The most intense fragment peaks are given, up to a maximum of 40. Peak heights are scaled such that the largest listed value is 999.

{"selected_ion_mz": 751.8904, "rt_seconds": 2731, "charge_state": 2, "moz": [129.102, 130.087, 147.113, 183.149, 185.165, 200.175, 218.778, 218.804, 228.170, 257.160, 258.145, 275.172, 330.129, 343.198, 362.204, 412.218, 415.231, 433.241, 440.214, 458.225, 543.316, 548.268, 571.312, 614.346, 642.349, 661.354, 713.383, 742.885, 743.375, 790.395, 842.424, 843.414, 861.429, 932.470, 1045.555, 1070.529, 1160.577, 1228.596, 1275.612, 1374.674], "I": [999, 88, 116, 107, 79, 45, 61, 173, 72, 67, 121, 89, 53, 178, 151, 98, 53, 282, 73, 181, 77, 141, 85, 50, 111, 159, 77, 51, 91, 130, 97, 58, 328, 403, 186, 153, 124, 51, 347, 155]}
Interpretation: KVDDLAAELDASQK (0.99)
Modified residues: none
Formula: C63H107N17O25
Calculated monoisotopic mass: 1501.7624 Da
Explained intensity: 90%
Cleavages seen: 13 of 13
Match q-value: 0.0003
Observed mass: 1501.766 Da
Specificity: one end was not made by the enzyme
Order taken from the database: none
Explained peaks: 129.102: y1-H2O, 130.087: y1-NH3, 147.113: y1, 200.175: a2, 228.170: b2, 257.160: y2-H2O, 258.145: y2-NH3, 275.172: y2, 330.129: int(VDD), 343.198: b3, 362.204: y3, 415.231: y4-H2O, 433.241: y4, 440.214: b4-H2O, 458.225: b4, 543.316: a5, 548.268: y5, 571.312: b5, 642.349: b6, 661.354: y6, 713.383: b7, 742.885: p-H2O^2+, 743.375: p-NH3^2+, 790.395: y7, 842.424: b8, 843.414: y8-H2O, 861.429: y8, 932.470: y9, 1045.555: y10, 1070.529: b10, 1160.577: y11, 1228.596: b12, 1275.612: y12, 1374.674: y13

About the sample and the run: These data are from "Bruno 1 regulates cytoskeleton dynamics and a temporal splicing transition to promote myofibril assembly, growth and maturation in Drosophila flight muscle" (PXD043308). Taxonomy: Drosophila melanogaster. enzyme=trypsin. Run on Q Exactive HF, fragmented with HCD.